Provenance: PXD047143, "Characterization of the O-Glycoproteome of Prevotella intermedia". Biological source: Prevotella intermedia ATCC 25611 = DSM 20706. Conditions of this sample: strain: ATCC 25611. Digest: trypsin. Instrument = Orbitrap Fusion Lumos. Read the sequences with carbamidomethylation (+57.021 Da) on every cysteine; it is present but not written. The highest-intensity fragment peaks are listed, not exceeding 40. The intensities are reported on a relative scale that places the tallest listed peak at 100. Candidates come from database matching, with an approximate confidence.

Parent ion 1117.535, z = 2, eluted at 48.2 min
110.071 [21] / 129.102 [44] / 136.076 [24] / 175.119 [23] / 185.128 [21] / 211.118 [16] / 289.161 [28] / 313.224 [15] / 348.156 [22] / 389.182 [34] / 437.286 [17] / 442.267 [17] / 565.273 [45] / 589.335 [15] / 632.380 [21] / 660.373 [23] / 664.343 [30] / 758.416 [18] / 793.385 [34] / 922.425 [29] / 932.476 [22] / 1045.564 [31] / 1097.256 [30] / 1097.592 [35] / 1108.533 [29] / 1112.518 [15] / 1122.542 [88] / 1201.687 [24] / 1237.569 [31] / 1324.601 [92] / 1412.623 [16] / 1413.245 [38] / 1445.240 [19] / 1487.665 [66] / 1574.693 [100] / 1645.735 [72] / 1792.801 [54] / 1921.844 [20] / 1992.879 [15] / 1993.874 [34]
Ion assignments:
| m/z | ion |
|---|---|
| 136.08 | imm Y |
| 175.12 | y1 |
| 185.13 | LA internal |
| 289.16 | y2 |
| 313.22 | b3 |
| 348.16 | AEF internal |
| 442.27 | b4 |
| 565.27 | y4 |
| 589.34 | b5 |
| 632.38 | a6 |
| 660.37 | b6 |
| 664.34 | y5 |
| 793.39 | y6 |
| 922.43 | y7 |
| 1108.53 | precursor-H2O^2+ |
| 1112.52 | b10 |
| 1122.54 | y9 |
| 1237.57 | y10 |
| 1324.60 | y11 |
| 1487.67 | y12 |
| 1574.69 | y13 |
| 1645.74 | y14 |
| 1792.80 | y15 |
| 1921.84 | y16 |
| 1992.88 | y17 |
| 1993.87 | y17 M+1 |
Potential peptides:
* KLAEFASYSDSLEEVFENR	0.99
Molecular formula: C99H148N24O35; Calculated monoisotopic mass: 2233.0539 Da; Intensity explained: 73%; Bonds covered: 15 of 18